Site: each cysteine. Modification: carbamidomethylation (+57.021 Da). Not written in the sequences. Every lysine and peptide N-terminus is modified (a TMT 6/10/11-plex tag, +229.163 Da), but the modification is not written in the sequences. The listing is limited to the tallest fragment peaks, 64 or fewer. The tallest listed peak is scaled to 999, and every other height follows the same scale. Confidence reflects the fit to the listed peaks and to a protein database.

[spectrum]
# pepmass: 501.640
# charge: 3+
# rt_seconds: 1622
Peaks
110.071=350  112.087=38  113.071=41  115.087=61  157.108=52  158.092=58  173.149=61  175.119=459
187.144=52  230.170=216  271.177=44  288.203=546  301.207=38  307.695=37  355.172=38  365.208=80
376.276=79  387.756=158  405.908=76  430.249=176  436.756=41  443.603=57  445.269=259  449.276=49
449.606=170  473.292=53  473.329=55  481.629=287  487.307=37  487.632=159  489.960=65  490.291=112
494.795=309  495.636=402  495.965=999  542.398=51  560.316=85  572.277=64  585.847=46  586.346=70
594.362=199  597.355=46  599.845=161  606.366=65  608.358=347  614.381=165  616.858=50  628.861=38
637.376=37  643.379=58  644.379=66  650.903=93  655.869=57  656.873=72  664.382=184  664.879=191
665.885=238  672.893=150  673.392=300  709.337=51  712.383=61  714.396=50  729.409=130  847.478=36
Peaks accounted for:
y_1: 175.12
y_2: 288.20
y_4(2+): 387.76
y_5(2+): 445.27
b_3: 614.38
b_3(2+): 307.70
b_4: 729.41
b_4(2+): 365.21
b_6(2+): 608.36
y_1-H2O: 157.11
y_1-NH3: 158.09
y_2-NH3: 271.18
y_5-NH3(2+): 436.76
b_3-NH3: 597.36
b_4-NH3: 712.38
b_6-NH3(2+): 599.85
precursor-H2O(3+): 495.64
precursor-NH3(3+): 495.97
DK internal: 473.29
KE internal: 487.31
immonium R-NH3: 112.09
tag ion: 230.17
Assignment: LRDDKELR (98%)
Modifications: only the fixed ones
Elemental formula: C59[13C]8H117N17[15N]2O19
Intensity explained: 49%
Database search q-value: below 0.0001
Source protein: Fumarylacetoacetase (Fah, P35505)
Location: 96-103
Precursor neutral mass: 1501.898 Da

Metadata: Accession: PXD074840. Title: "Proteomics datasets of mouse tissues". Species sampled: Mus musculus. Digest: trypsin. Run on Orbitrap Exploris 240, fragmented with HCD.